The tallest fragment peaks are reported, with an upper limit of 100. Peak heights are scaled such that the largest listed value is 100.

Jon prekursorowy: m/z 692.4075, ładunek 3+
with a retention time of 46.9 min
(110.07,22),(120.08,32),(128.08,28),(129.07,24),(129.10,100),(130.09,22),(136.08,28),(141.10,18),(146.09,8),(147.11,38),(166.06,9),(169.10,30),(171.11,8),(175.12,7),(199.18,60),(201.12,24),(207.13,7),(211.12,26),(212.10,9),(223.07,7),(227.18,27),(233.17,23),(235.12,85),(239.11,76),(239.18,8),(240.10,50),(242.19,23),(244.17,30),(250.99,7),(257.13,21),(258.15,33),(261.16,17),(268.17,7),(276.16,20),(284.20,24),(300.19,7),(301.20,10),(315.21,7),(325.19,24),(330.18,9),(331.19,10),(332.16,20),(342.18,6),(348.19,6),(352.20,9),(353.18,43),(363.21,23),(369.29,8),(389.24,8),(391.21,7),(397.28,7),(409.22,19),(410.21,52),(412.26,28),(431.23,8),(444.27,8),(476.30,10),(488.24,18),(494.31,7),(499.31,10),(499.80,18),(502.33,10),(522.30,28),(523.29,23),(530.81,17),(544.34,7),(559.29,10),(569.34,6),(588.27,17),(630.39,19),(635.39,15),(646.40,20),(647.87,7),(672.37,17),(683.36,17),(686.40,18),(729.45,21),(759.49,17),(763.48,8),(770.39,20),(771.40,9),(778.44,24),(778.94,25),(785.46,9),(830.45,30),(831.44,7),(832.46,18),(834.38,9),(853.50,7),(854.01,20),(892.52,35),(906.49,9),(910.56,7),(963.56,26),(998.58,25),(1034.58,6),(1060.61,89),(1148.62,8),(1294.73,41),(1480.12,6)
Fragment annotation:
147.11	y1
276.16	y2
389.24	y3
502.33	y4
630.39	y5
729.45	y6
892.52	y7
963.56	y8
1060.61	y9
530.81	y9++
1294.73	y11
853.50	y15++
569.34	y15+++
257.13	b2
129.10	y1-H2O
130.09	y1-NH3
258.15	y2-H2O
239.11	b2-H2O
240.10	b2-NH3
352.20	b3-H2O
353.18	b3-NH3
409.22	b4-H2O
410.21	b4-NH3
522.30	b5-H2O
523.29	b5-NH3
635.39	b6-H2O
998.58	b9-NH3
499.31	b9-H2O++
499.80	b9-NH3++
778.44	b14-H2O++
778.94	b14-NH3++
686.40	parent-H2O+++
141.10	internal-PA-CO
169.10	internal-PA
171.11	internal-IG
199.18	internal-IL-CO
207.13	internal-PH-CO
227.18	internal-IL
235.12	internal-PH
242.19	internal-LK
284.20	internal-IGI
332.16	internal-PAY
363.21	internal-KPH
412.26	internal-QIGI
431.23	internal-PAYV
476.30	internal-LKPH
559.29	internal-PAYVQ
672.37	internal-PAYVQL
110.07	Imm-H
136.08	Imm-Y
Top candidate: QQIGILKPHPAYVQLLEK (99%)
Chemical formula: C97H159N25O25
Calculated monoisotopic mass: 2074.1939 Da
Precursor error: +3.3 ppm
Explained intensity: 68%
Backbone bonds with an ion: 12 of 17
Measured neutral mass: 2074.201 Da

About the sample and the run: Origin (species): Homo sapiens. Fragmentation was carried out by HCD.